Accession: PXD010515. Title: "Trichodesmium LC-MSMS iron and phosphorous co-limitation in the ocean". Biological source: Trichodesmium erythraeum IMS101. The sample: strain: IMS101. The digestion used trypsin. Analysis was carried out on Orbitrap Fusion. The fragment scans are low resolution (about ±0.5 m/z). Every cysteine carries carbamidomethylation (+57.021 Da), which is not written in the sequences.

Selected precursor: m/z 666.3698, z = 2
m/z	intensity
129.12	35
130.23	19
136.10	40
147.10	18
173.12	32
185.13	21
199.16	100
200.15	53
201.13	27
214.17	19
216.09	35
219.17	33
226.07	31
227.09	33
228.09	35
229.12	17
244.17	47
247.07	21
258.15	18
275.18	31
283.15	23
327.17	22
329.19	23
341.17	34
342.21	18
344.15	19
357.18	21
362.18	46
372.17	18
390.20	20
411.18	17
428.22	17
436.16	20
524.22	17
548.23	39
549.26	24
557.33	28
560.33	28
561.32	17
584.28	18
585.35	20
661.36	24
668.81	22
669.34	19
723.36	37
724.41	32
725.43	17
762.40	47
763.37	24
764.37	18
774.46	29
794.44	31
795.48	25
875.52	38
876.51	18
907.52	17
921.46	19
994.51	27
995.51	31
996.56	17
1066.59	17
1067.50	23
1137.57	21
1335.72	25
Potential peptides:
  ISQQLTLWSQK | almost certain
PTMs: none; Elemental formula: C60H98N16O18; Monoisotopic mass: 1330.7245 Da; Bonds covered: 9 of 10; Protein match: UPF0182 protein Tery_4385 (Tery_4385, Q10WK0); Taxon: Trichodesmium erythraeum; Stretches of unproven order: I1-S2
Annotation: 762.40 (y6+); 362.18 (y3+); 548.23 (y4+); 875.52 (y7+); 129.12 (y1-H2O+); 173.12 (a2+); 275.18 (y2+); 557.33 (y9-H2O++); 201.13 (b2+); 661.36 (y5+); 763.37 (y6+ iso1); 329.19 (b3+); 344.15 (y3-H2O+); 876.51 (y7+ iso1); 258.15 (y2-NH3+); 147.10 (y1+)